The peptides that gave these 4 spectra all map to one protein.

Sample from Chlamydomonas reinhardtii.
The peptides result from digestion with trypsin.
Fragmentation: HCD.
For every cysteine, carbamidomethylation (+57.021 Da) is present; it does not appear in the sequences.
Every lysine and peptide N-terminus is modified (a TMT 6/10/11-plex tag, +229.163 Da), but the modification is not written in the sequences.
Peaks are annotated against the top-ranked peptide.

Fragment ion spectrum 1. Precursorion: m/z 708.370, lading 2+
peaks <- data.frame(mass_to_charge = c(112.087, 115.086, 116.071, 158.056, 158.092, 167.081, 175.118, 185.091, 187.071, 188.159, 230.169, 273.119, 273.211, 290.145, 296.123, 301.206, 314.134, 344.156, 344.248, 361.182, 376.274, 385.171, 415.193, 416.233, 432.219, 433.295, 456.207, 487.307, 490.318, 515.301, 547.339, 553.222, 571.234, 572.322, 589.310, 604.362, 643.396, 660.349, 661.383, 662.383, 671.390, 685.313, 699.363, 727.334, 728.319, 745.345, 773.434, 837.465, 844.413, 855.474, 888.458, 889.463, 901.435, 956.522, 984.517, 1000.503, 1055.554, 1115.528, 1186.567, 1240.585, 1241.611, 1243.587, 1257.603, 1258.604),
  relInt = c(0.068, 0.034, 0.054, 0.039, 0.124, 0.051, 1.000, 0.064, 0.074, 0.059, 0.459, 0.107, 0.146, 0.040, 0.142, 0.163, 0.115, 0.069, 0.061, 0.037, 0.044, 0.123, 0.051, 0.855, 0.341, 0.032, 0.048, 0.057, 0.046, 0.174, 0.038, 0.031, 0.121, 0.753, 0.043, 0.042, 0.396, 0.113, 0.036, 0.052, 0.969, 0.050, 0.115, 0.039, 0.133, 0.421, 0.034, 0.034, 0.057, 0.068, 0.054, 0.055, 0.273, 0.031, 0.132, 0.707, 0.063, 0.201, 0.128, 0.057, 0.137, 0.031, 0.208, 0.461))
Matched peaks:
175.118,y(1) +R
290.145,y(2) +D
361.182,y(3) +A
432.219,y(4) +A
745.345,y(7) +PSE
844.413,y(8) +V
901.435,y(9) +G
1000.503,y(10) +V
1115.528,y(11) +D
301.206,b(1) +A
416.233,b(2) +D
515.301,b(3) +V
572.322,b(4) +G
671.390,b(5) +V
855.474,b(7) +PS
984.517,b(8) +E
1055.554,b(9) +A
1241.611,b(11) +AD
158.092,y(1)-NH3
273.119,y(2)-NH3
344.156,y(3)-NH3
415.193,y(4)-NH3
727.334,y(7)-H2O
728.319,y(7)-NH3
837.465,b(7)-H2O
273.211,a(1)
487.307,a(3)
643.396,a(5)
956.522,a(8)
699.363,p-H2O^2+
167.081,internal PS-H2O
185.091,internal PS
187.071,internal AD
296.123,internal PSE-H2O
314.134,internal PSE
385.171,internal PSEA
456.207,internal PSEAA
571.234,internal PSEAAD
112.087,imm. R-NH3
230.169,intact tag
Leading candidate: ADVGVPSEAADR (0.99)
Further peaks fit a co-eluting peptide: SAGSGALDGEAGGEAGGGGGK (3+, m/z 707.36): y(1) 376.274, y(2) 433.295, y(3) 490.318, y(4) 547.339, b(5) 589.310, y(5) 604.362, b(6) 660.349, y(6) 661.383, b(7) 773.434, b(8) 888.458

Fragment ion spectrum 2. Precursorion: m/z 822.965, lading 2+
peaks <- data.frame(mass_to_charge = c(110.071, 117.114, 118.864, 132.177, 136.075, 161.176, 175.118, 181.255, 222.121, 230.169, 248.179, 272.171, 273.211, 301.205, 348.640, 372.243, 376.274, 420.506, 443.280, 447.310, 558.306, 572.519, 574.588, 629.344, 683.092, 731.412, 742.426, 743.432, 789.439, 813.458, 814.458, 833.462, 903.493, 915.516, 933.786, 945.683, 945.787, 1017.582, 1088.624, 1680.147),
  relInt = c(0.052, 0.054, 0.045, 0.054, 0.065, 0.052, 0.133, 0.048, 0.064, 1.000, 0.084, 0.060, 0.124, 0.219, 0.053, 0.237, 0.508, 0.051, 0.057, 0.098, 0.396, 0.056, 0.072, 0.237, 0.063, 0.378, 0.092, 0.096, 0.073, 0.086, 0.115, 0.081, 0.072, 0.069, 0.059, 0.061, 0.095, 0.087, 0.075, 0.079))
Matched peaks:
376.274,y(1) +K
731.412,y(4) +PEE
903.493,y(6) +AT
301.205,b(1) +A
372.243,b(2) +A
443.280,b(3) +A
558.306,b(4) +D
629.344,b(5) +A
742.426,b(6) +L
813.458,b(7) +A
273.211,a(1)
230.169,intact tag
Leading candidate: AAADALATPEEK (0.99)

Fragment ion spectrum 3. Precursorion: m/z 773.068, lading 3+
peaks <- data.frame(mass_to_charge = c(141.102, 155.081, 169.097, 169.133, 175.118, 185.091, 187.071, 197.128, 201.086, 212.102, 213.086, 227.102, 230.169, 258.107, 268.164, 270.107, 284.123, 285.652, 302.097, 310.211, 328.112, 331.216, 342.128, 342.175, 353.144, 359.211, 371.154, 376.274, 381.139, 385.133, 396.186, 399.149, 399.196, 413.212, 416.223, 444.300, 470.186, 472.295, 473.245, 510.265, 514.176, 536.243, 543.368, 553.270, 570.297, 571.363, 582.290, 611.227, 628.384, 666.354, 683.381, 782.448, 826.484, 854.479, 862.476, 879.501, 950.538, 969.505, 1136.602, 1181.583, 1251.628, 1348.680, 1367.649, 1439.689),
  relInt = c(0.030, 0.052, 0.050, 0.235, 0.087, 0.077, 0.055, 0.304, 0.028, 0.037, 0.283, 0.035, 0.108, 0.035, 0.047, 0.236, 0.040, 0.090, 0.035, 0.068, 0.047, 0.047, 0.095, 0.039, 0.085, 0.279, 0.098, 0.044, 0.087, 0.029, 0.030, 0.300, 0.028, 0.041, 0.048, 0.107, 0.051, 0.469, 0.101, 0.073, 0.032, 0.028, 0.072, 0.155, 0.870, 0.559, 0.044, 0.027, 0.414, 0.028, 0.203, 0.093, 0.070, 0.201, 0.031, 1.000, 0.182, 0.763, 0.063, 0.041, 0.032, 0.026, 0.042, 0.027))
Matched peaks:
175.118,y(1) +R
416.223,y(4) +GPS
473.245,y(5) +G
570.297,y(6) +P
285.652,y(6)^2+
683.381,y(7) +L
782.448,y(8) +V
879.501,y(9) +P
950.538,y(10) +A
1136.602,y(12) +GE
1251.628,y(13) +D
1348.680,y(14) +P
359.211,b(1) +E
472.295,b(2) +I
571.363,b(3) +V
628.384,b(4) +G
854.479,b(6) +PE
969.505,b(7) +D
1181.583,b(9) +PD
1367.649,b(11) +GE
342.175,y(3)-NH3
399.196,y(4)-NH3
553.270,y(6)-NH3
666.354,y(7)-NH3
862.476,y(9)-NH3
331.216,a(1)
444.300,a(2)
543.368,a(3)
826.484,a(6)
141.102,internal AP-CO
155.081,internal GP
169.097,internal AP
169.133,internal PV-CO
185.091,internal PS
187.071,internal GE
197.128,internal PV
201.086,internal EA
212.102,internal PGG
213.086,internal DP
227.102,internal PE
258.107,internal GEA
268.164,internal APV
270.107,internal PDG
284.123,internal GPE
302.097,internal DGE
310.211,internal PVL
328.112,internal DPD
342.128,internal PED
385.133,internal DPDG
396.186,internal PGGPS
399.149,internal GPED
470.186,internal PDGEA
611.227,internal PEDPDG
230.169,intact tag
Leading candidate: EIVGPEDPDGEAPVLPGGPSR (0.99)

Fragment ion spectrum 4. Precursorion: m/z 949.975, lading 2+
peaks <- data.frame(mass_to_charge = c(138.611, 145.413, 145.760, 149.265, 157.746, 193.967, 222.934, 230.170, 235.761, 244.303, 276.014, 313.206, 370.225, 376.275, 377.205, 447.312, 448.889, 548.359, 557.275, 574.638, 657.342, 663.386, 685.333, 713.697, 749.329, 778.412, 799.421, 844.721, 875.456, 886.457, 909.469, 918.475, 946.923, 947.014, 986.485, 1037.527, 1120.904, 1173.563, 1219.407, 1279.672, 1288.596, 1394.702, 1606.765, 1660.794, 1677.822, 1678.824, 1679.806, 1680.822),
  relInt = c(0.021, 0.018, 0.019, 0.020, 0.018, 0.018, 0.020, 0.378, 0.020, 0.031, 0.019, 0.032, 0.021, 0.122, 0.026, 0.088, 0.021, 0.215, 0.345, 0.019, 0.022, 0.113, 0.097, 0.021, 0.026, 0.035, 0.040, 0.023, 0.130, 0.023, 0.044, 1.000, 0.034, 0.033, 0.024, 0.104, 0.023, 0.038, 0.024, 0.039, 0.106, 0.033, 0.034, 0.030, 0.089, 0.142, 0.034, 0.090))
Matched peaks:
376.275,y(1) +K
447.312,y(2) +A
548.359,y(3) +T
663.386,y(4) +D
778.412,y(5) +D
1037.527,y(8) +STA
377.205,b(1) +M(+15.99)
749.329,b(4) +EDQ
557.275,b(3)-CH4SO
685.333,b(4)-CH4SO
230.170,intact tag
Leading candidate: M(+15.99)EDQISTADDTAK (0.99)

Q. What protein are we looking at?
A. Uncharacterized protein (CHLRE_09g400923v5, A0A2K3DF11).

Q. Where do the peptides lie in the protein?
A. ADVGVPSEAADR (88-99), AAADALATPEEK (219-230), EIVGPEDPDGEAPVLPGGPSR (873-893), MEDQISTADDTAK (906-918).

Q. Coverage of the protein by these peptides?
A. In residues: 58 of 1039, or 6%.